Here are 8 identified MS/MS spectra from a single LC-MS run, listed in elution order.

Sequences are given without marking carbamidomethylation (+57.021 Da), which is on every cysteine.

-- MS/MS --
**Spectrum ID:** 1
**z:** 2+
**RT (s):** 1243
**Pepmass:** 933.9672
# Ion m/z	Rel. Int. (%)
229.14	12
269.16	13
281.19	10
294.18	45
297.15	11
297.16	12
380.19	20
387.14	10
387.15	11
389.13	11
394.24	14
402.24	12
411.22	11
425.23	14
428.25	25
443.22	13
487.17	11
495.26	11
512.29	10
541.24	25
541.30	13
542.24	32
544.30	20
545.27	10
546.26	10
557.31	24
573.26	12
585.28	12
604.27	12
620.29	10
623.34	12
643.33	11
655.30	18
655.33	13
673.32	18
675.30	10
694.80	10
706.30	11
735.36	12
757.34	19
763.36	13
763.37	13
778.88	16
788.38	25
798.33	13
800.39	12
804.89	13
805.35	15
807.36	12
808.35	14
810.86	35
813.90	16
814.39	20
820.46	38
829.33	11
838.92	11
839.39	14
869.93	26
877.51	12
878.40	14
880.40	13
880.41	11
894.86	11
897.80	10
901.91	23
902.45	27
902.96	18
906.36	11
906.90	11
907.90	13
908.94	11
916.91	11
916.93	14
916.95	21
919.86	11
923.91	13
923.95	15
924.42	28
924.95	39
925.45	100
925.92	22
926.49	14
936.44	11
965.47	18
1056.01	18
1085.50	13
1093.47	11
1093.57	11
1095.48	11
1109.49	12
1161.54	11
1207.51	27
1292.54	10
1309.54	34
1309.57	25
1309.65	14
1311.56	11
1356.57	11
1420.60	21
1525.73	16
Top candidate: QLTSQDTKPTCLAEFK (probable, 90%)
Monoisotopic mass: 1865.9193 Da
Precursor error: +0.3 ppm
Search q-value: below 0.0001
Fragment annotation: y2 = 294.18, y8 = 965.47, y9 = 1093.57, y11 = 1309.65, y11(2+) = 655.33, y15(2+) = 869.93, b6 = 673.32, b8 = 902.45, y14-17(2+) = 804.89, b6-18 = 655.30, b7-17 = 757.34, b8-17(2+) = 443.22, b14-17(2+) = 778.88, parent-18(2+) = 924.95, parent-17(2+) = 925.45, internal-TKPT = 428.25

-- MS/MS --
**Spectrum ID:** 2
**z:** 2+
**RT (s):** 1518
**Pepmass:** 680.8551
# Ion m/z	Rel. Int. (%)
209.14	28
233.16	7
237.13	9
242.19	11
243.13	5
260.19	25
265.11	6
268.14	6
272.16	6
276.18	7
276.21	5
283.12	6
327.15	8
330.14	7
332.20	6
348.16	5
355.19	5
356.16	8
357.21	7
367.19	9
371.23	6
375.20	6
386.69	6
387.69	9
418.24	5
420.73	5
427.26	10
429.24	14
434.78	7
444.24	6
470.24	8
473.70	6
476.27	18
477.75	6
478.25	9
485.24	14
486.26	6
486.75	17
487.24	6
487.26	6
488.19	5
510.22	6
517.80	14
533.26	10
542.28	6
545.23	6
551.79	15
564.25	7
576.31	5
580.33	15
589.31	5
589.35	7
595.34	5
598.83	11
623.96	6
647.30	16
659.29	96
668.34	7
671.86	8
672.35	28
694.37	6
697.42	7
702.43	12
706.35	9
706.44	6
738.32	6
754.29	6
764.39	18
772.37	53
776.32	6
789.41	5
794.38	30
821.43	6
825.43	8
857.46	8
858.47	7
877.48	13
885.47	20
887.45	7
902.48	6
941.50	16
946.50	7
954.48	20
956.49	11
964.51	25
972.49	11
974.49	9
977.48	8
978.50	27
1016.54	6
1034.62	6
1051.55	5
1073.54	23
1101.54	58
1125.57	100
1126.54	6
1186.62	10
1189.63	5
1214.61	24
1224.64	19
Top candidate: RQQMDLISELK (probable, 90%)
Monoisotopic mass: 1359.7180 Da
Precursor error: -16.4 ppm
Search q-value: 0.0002
Fragment annotation: y2 = 260.19, y4 = 476.27, y5 = 589.35, y6 = 702.43, b5 = 659.29, b5(2+) = 330.14, b6 = 772.37, b6(2+) = 386.69, b7 = 885.47, b8 = 972.49, b8(2+) = 486.75, b9 = 1101.54, b10 = 1214.61, y2-18 = 242.19, y3-18 = 371.23, y10-18 = 1186.62, b2-17 = 268.14, b8-18 = 954.48, b8-18(2+) = 477.75, a7 = 857.46, a9 = 1073.54, parent-18(2+) = 671.86, parent-17(2+) = 672.35
Another precursor seems to contribute: HVFAIFNTEQR/2 at m/z 681.35, with b2 = 237.13, y4 = 533.26, y5 = 647.30, y6 = 794.38, y8 = 978.50, y10 = 1224.64

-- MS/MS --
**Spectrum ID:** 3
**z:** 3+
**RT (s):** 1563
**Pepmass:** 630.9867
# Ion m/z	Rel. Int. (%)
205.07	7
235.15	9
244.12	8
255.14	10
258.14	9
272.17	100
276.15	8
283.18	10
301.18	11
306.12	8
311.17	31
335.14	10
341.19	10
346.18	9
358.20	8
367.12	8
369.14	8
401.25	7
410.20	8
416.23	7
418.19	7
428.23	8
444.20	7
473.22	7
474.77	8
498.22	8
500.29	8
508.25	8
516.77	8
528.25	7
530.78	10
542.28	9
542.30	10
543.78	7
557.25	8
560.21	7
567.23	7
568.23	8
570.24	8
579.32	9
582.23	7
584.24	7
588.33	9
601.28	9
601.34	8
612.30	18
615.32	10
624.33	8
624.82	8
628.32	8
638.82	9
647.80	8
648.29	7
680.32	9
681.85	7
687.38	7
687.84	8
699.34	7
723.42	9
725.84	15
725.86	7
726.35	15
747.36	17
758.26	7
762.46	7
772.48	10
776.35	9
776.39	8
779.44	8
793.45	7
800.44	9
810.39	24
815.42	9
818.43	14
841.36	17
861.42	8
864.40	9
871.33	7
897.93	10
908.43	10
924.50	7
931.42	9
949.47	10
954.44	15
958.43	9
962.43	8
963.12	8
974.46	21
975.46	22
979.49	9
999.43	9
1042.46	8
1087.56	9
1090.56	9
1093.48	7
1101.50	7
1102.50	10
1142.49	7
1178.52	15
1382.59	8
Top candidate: AVSAIHSLLCSHDLDPR (probable, 90%)
Monoisotopic mass: 1889.9418 Da
Precursor error: -1.9 ppm
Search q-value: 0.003
Fragment annotation: y2 = 272.17, y5 = 615.32, y8 = 999.43, b3 = 258.14, b6 = 579.32, b8 = 779.44, b12(2+) = 638.82, b15(2+) = 810.39, y2-17 = 255.14, y11-18(2+) = 647.80, b4-18 = 311.17

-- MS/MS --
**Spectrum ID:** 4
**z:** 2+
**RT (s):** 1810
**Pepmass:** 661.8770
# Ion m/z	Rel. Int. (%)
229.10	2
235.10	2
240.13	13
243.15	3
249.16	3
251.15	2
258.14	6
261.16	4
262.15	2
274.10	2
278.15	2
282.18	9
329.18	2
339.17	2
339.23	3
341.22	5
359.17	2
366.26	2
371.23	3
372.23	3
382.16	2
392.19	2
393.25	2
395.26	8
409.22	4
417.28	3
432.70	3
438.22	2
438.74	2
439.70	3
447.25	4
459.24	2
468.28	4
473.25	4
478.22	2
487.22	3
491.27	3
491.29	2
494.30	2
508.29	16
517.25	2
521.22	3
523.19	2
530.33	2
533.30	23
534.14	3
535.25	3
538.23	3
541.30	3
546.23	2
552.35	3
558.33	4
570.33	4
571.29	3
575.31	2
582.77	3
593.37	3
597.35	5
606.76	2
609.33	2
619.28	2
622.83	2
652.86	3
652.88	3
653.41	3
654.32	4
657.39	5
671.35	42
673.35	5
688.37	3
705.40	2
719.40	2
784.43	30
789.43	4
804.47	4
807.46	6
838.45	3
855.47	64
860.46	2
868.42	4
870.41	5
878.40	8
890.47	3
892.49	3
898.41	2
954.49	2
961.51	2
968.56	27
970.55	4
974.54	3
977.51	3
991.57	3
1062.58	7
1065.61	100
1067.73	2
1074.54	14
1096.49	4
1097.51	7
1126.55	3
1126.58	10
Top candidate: EKPLALYVFSR (secure, 99%)
Monoisotopic mass: 1321.7394 Da
Precursor error: +0.0 ppm
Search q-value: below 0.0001
Fragment annotation: y2 = 262.15, y3 = 409.22, y4 = 508.29, y5 = 671.35, y6 = 784.43, y7 = 855.47, y8 = 968.56, y9 = 1065.61, y9(2+) = 533.30, y10(2+) = 597.35, b2 = 258.14, b4 = 468.28, y3-17 = 392.19, y5-17 = 654.32, y7-17 = 838.45, b2-18 = 240.13, b5-18(2+) = 261.16, parent-18(2+) = 652.86, internal-PLA = 282.18, internal-PLAL = 395.26, internal-PLALY = 558.33, internal-PLALYV = 657.39

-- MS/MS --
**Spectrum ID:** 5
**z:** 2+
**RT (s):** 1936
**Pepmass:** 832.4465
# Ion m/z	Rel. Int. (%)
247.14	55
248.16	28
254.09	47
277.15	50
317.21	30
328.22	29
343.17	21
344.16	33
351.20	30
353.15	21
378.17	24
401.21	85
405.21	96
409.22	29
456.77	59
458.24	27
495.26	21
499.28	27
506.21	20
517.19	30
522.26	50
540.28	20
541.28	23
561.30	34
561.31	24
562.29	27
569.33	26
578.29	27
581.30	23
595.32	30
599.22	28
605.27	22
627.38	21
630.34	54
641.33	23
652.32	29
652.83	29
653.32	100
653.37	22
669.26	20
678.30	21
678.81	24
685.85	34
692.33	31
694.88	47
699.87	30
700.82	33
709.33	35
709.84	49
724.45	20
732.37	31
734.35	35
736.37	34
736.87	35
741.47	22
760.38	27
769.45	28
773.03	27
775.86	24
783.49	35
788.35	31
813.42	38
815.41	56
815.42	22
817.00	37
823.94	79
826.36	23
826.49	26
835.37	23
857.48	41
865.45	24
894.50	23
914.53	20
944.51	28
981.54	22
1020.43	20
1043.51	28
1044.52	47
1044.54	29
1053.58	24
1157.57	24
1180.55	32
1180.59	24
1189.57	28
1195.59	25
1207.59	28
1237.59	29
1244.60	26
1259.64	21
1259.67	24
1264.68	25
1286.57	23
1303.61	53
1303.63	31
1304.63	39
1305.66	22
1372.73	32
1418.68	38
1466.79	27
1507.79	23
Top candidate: YLQFAEELIRPER (probable, 90%)
Monoisotopic mass: 1662.8730 Da
Precursor error: +3.3 ppm
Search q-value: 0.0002
Fragment annotation: y3 = 401.21, y6 = 783.49, y7(2+) = 456.77, y10 = 1259.67, y10(2+) = 630.34, b2 = 277.15, b3 = 405.21, y4-17 = 540.28, y5-17 = 653.37, y7-18 = 894.50, y11-17(2+) = 685.85, b6-18 = 734.35, b12-18(2+) = 736.37, b12-17(2+) = 736.87, parent-17(2+) = 823.94

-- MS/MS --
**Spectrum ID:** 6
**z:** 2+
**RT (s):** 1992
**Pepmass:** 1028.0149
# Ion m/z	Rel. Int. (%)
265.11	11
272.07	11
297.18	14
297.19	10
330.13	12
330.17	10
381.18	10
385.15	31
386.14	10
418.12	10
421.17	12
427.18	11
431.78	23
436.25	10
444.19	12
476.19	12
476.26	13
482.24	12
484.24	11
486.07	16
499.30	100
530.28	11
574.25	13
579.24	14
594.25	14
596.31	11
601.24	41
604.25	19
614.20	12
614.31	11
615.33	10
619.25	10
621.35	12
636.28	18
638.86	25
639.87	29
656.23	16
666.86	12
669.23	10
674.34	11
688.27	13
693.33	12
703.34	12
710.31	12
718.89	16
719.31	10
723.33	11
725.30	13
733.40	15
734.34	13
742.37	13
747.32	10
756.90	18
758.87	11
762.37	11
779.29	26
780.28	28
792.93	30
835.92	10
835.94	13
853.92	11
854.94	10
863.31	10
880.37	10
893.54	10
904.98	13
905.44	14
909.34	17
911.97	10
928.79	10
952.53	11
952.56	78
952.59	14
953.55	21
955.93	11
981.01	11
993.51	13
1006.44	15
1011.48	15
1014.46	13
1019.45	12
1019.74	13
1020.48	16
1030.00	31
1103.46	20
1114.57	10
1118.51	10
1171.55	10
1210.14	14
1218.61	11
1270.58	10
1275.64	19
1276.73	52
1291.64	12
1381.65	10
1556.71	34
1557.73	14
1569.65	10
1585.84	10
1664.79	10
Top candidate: [Gln->pyro-Glu]-QCLSFCPAGVPIKDPNIR (probable, 90%)
Monoisotopic mass: 2054.0078 Da
Precursor error: +3.6 ppm
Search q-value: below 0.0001
Fragment annotation: y4 = 499.30, y8 = 952.56, y12 = 1276.73, y12(2+) = 638.86, y13(2+) = 718.89, y15(2+) = 835.94, b2 = 272.07, b3 = 385.15, b5 = 619.25, b6 = 779.29, b10 = 1103.46, b14 = 1556.71, y5-18 = 596.31, b5-18 = 601.24, internal-FCPA = 476.19

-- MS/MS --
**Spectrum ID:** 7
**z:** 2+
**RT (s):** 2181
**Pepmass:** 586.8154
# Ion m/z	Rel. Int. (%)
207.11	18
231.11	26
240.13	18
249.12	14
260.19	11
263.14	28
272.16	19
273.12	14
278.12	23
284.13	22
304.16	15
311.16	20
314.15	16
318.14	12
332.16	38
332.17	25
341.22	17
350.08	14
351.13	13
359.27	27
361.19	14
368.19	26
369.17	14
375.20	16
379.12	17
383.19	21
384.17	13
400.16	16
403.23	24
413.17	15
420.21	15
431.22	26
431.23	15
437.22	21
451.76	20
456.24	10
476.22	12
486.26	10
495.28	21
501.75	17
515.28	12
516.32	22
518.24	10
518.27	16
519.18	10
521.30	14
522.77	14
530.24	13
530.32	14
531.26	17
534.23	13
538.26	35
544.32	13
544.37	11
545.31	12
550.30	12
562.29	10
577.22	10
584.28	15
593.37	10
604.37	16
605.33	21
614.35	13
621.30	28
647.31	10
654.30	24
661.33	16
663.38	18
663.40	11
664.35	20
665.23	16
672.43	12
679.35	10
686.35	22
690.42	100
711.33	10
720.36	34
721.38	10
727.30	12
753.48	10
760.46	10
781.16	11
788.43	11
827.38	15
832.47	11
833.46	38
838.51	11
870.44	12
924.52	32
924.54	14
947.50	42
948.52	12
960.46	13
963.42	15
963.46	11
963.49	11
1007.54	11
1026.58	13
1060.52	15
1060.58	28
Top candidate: FTSFPSFVLK (probable, 90%)
Monoisotopic mass: 1171.6277 Da
Precursor error: -9.8 ppm
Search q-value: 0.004
Fragment annotation: y3 = 359.27, y5 = 593.37, y6 = 690.42, y8 = 924.52, b2 = 249.12, y9-18 = 1007.54, b2-18 = 231.11

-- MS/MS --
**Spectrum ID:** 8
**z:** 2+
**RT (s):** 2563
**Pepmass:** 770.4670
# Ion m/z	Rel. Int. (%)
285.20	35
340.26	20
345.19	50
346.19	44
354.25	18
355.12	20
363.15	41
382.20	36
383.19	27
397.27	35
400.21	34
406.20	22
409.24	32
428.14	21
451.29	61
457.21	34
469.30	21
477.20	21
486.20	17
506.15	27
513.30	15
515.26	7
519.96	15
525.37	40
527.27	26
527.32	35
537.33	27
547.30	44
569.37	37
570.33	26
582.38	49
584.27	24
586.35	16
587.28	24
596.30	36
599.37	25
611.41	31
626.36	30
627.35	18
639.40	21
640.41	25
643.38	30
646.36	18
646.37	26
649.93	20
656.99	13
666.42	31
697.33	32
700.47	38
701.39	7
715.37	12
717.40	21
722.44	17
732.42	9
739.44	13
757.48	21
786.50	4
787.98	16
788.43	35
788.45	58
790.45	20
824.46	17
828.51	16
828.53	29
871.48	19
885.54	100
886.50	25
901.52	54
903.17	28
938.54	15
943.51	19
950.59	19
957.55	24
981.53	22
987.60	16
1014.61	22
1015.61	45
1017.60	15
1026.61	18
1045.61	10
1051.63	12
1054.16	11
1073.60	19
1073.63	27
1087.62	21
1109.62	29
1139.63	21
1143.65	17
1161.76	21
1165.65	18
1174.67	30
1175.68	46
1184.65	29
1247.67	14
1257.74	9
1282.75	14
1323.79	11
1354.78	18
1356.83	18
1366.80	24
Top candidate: ALVLELLAAVCLVR (probable, 90%)
Monoisotopic mass: 1538.9218 Da
Precursor error: -1.5 ppm
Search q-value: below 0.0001
Fragment annotation: y4 = 547.30, y5 = 646.37, y6 = 717.40, y7 = 788.45, y8 = 901.52, y9 = 1014.61, y10 = 1143.65, b6 = 639.40, a6 = 611.41

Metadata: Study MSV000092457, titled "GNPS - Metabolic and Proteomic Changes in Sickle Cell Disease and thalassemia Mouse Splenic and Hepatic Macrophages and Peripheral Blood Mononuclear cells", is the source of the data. Sample organism: Mus musculus. The study asks how macrophage metabolism and proteome are reprogrammed in two mouse models of beta-globin disorders: Berkeley sickle cell mice (Berk-ss) and beta-thalassemia mice (Hbbth3/+). Both are compared with background C57BL6/J mice. Spleen macrophages, liver macrophages and peripheral blood mononuclear cells were profiled by metabolomics and proteomics. Sample conditions: material: spleen macrophages; health: beta-thalassemia; genotype: Hbbth3/+ (heterozygous beta1/beta2 globin deletion). The peptides come from proteins digested with trypsin. Acquisition was done on timsTOF Pro 2.